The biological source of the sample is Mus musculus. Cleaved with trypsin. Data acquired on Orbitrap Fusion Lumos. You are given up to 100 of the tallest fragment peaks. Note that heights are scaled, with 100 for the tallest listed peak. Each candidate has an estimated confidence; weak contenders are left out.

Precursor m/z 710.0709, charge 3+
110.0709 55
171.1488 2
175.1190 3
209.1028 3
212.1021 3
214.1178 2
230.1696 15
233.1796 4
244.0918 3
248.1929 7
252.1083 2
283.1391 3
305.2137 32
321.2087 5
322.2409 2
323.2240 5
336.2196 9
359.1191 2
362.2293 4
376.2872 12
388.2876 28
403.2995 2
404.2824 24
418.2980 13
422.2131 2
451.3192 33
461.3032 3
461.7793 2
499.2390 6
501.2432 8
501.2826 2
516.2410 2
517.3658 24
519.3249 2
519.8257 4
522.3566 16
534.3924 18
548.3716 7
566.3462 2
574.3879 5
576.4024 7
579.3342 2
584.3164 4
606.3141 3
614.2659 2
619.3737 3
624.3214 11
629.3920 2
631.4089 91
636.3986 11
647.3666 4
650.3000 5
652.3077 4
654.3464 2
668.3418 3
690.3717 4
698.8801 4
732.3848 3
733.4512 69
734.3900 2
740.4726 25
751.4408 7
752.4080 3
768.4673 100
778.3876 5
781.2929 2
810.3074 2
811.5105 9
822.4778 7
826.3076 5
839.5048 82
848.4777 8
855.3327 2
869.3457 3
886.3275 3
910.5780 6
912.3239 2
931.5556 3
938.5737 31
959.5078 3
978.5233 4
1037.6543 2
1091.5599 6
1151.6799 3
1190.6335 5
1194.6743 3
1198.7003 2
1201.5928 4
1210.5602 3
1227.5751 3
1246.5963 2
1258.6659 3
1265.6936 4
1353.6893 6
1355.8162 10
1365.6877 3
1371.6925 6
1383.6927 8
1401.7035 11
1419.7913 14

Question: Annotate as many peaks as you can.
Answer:
| m/z | ion |
|---|---|
| 768.4673 | b4 |
| 631.4089 | b3 |
| 839.5048 | b5 |
| 733.4512 | y4 |
| 110.0709 | imm H |
| 451.3192 | y1 |
| 305.2137 | whole tag |
| 938.5737 | b6 |
| 740.4726 | a4 |
| 517.3658 | b2 |
| 522.3566 | y2 |
| 418.2980 | b1 |
| 636.3986 | y3 |
| 811.5105 | a5 |
| 848.4777 | y5 |
| 751.4408 | b4-17 |
| 822.4778 | b5-17 |
| 910.5780 | a6 |
| 1091.5599 | y7 |
| 1190.6335 | y8 |
| 244.0918 | NE internal |
| 212.1021 | PN internal |
| 209.1028 | HA internal |
| 619.3737 | y3-17 |
| 1151.6799 | b8 |
| 959.5078 | y6-18 |
| 283.1391 | PNA internal |
| 214.1178 | VN internal |
| 422.2131 | VNHA internal |
| 359.1191 | NED internal |
| 519.3249 | b7^2 |
| 252.1083 | NH internal |

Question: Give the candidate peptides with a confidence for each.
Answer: [+304.2071]-IVNHAVVNEDPNAK[+304.2071] (confidence 99%)

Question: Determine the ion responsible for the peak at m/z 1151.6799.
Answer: That peak, m/z 1151.6799, is b8: the first 8 residues (IVNHAVVN), charge 1+.

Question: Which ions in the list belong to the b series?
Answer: b1, b2, b3, b4, b5, b6, b7 and b8.

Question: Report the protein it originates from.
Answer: Kinesin-like protein KIF13A (Kif13a, Q9EQW7), residues 352 to 365.